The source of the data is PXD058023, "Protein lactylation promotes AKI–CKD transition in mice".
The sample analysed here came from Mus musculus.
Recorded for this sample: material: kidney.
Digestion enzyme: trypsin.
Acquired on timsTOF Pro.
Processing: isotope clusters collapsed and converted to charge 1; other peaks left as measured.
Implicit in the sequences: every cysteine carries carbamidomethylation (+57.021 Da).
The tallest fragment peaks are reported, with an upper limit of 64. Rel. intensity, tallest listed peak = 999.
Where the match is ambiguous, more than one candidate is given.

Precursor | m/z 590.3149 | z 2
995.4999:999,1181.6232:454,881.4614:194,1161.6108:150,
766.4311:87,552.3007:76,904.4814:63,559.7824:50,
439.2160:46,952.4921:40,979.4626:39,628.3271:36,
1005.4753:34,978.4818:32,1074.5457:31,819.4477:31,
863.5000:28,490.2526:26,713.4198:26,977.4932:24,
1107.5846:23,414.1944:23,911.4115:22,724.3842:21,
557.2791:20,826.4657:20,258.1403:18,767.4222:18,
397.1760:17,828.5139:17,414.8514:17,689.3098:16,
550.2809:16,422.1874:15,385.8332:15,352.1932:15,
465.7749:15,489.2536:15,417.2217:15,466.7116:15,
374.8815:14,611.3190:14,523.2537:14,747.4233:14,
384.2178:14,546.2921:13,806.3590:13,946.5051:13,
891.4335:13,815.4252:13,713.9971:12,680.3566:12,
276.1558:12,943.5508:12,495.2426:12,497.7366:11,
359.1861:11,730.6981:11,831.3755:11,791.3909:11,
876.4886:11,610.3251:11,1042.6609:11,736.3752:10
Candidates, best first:
* ALNDK(+86.04)LYEK - fairly high
Modified residues: hydroxyisobutyrylation on K5 | Chemical formula: C53H86N12O18 | Calculated mass: 1178.6183 Da | Precursor mass error: -2.6 ppm | Share of listed intensity explained: 53% | Taxon: Mus musculus | Measured neutral mass: 1178.615 Da | Order taken from the database: A1-L2, E8-K9
Peak annotations: 995.4999 (y7) | 881.4614 (y6) | 766.4311 (y5) | 552.3007 (y4) | 904.4814 (b7) | 439.2160 (y3) | 628.3271 (b5) | 978.4818 (y7-NH3) | 977.4932 (y7-H2O) | 414.1944 (b4) | 724.3842 (b6-NH3) | 258.1403 (y2-H2O) | 422.1874 (y3-NH3) | 489.2536 (y7-H2O 2+) | 276.1558 (y2)